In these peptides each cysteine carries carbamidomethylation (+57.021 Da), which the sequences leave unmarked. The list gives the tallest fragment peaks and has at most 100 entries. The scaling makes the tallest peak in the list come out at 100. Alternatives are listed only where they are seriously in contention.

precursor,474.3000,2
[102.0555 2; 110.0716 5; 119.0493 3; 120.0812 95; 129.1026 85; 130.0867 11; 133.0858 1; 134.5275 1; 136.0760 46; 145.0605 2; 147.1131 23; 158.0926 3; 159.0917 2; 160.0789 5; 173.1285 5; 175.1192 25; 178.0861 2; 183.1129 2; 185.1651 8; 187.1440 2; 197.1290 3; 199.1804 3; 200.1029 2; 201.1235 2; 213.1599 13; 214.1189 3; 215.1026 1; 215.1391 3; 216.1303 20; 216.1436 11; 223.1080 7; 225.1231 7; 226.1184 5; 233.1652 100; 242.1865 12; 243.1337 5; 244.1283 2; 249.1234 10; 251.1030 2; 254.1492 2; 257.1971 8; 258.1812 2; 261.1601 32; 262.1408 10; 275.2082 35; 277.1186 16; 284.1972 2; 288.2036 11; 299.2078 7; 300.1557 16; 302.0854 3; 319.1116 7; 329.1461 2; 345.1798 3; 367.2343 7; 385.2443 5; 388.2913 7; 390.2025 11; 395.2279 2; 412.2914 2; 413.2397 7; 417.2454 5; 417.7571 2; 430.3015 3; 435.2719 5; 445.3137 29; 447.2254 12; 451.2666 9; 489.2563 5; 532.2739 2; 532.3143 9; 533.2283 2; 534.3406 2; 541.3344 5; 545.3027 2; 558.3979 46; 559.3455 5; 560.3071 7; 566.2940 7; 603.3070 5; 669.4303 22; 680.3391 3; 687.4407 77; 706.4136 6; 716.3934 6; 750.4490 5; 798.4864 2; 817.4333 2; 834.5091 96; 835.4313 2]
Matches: {"IFELGLKK": "near certain, 99%"}
PTMs: none; Chemical formula: C46H78N10O11; Precursor error: +0.3 ppm; Share of listed intensity explained: 72%; Measured neutral mass: 946.585 Da
Ion assignments:
m/z 233.1652: a2
m/z 834.5091: y7
m/z 120.0812: imm(F)
m/z 129.1026: y1-H2O
m/z 687.4407: y6
m/z 558.3979: y5
m/z 275.2082: y2
m/z 261.1601: b2
m/z 445.3137: y4
m/z 147.1131: y1
m/z 669.4303: y6-H2O
m/z 277.1186: FE internal
m/z 300.1557: ELG internal
m/z 242.1865: LK internal
m/z 447.2254: FELG internal
m/z 390.2025: b3
m/z 130.0867: y1-NH3
m/z 249.1234: FE-CO internal
m/z 532.3143: a5
m/z 257.1971: y2-H2O
m/z 299.2078: GLK internal
m/z 560.3071: b5
m/z 413.2397: ELGL internal
m/z 225.1231: EL-H2O internal
m/z 388.2913: y3
m/z 243.1337: EL internal
m/z 215.1391: EL-CO internal
m/z 417.7571: y7++
m/z 284.1972: LGL internal
m/z 412.2914: LGLK internal
m/z 102.0555: imm(E)
m/z 258.1812: y2-NH3

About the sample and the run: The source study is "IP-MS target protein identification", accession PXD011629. Recorded for this sample: material: SDS-PAGE gel band of immunoprecipitate; treatment: immunoprecipitation with monoclonal antibody; extract: antibody pull-down, in-gel digest. The digestion used trypsin. Fragmentation was done with HCD.